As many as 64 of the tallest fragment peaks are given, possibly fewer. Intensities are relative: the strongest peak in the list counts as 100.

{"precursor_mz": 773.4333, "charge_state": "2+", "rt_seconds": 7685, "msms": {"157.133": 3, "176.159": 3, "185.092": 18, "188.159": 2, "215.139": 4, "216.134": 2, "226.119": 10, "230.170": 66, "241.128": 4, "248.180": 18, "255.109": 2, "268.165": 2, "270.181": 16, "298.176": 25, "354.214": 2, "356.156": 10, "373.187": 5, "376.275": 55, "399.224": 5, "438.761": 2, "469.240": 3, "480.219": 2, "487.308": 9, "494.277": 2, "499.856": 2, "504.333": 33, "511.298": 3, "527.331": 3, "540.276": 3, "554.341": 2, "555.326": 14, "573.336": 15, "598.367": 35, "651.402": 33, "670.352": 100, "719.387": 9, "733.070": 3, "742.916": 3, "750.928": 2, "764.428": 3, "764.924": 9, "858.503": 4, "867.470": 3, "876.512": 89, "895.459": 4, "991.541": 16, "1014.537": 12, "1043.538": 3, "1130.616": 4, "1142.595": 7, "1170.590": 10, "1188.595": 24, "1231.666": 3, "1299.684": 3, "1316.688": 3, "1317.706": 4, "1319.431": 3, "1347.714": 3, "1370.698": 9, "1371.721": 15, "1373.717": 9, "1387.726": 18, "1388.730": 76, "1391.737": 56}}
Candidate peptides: {"[+42.0106]-AALTRDPQFQK[+229.1629]": 0.99}
PTMs: acetylation on the N-terminus and a TMT 6/10/11-plex tag on K11; Chemical formula: C66[13C]4H113N18[15N]O20; Mass error: +0.4 ppm; Intensity explained: 59%; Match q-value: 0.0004; Source protein: Glucose-6-phosphate isomerase (GPI, P06744); Protein's organism: Homo sapiens; Order taken from the database: A1-A2, P7-Q8
Matched peaks: 185.092 b2 | 215.139 int LT | 226.119 int PQ | 230.170 cleaved tag | 270.181 a3 | 298.176 b3 | 373.187 int PQF | 376.275 y1 | 399.224 b4 | 438.761 y5++ | 487.308 y2-NH3 | 504.333 y2 | 527.331 a5 | 555.326 b5 | 651.402 y3 | 670.352 b6 | 764.428 precursor-H2O++ | 764.924 precursor-NH3++ | 867.470 a8 | 876.512 y5 | 895.459 b8 | 991.541 y6 | 1130.616 y7-NH3 | 1142.595 a10 | 1170.590 b10 | 1231.666 y8-NH3

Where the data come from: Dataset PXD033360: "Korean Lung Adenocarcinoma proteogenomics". Organism: Homo sapiens. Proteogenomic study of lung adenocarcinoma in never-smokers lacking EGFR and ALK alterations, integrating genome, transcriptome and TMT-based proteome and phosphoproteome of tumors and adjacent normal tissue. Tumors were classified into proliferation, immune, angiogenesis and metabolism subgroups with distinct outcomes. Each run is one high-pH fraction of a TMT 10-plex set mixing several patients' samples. Experimental condition: material: lung tissue; clinical group: never-smoker lung adenocarcinoma without EGFR or ALK alteration; extract: tryptic peptides, high-pH reversed-phase fraction, global proteome; fraction: 8. Proteolytic enzyme: trypsin. Data were collected with HCD fragmentation on Q Exactive.